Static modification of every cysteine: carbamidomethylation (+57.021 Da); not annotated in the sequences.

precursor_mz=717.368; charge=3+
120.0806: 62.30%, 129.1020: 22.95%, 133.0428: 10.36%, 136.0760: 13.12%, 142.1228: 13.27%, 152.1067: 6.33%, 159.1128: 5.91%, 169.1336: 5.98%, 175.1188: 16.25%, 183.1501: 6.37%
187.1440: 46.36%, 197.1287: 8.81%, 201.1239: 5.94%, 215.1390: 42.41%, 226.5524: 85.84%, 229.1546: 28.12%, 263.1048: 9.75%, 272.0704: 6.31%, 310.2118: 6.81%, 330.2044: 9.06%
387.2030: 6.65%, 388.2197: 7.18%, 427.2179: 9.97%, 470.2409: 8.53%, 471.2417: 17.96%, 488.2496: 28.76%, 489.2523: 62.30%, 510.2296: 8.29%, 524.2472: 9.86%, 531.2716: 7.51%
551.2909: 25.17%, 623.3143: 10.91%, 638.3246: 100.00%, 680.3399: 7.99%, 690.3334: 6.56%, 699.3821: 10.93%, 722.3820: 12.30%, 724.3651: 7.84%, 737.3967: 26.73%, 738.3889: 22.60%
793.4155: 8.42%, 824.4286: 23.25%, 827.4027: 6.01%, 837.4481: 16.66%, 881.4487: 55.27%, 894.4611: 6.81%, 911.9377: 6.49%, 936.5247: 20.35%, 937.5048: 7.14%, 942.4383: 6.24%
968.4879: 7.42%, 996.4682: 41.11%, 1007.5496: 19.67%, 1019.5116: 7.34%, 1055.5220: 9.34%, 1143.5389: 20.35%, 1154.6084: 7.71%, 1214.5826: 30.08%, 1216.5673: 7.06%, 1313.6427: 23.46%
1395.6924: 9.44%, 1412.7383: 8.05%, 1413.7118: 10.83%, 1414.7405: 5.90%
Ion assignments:
ion	m/z
y5	638.32
F immonium	120.08
y8	881.45
a2	187.14
b2	215.14
y9	996.47
y11	1214.58
y6	737.40
y4	551.29
y12	1313.64
y7	824.43
b7	738.39
b9	936.52
y10	1143.54
b10	1007.55
b8	837.45
y1	175.12
Y immonium	136.08
b14	1413.71
int(FD)	263.10
b14-H2O	1395.69
b2-H2O	197.13
y13	1412.74
b11	1154.61
y18 2+	968.49
b3-H2O	310.21
y17 2+	911.94
Rank 1: LTIDTGHVVAFDGSVSYNVR, 0.99
Cleavages seen: 13 of 19
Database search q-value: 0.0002
Protein match: TIGR00266 family protein (CBS1_04725, A0ABX5QRW5)
Protein positions: 155-174
Taxon: Fervidobacterium changbaicum
Neutral mass: 2149.082 Da
Residues the ladder does not order: L1-T2, D4-H7, Y17-V19

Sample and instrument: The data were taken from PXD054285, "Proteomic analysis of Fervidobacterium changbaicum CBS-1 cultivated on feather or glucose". Source organism: Fervidobacterium changbaicum. Recorded for this sample: strain: CBS-1; genome: CP026721. Enzymatic digestion was performed using trypsin. Run on Orbitrap Exploris 480.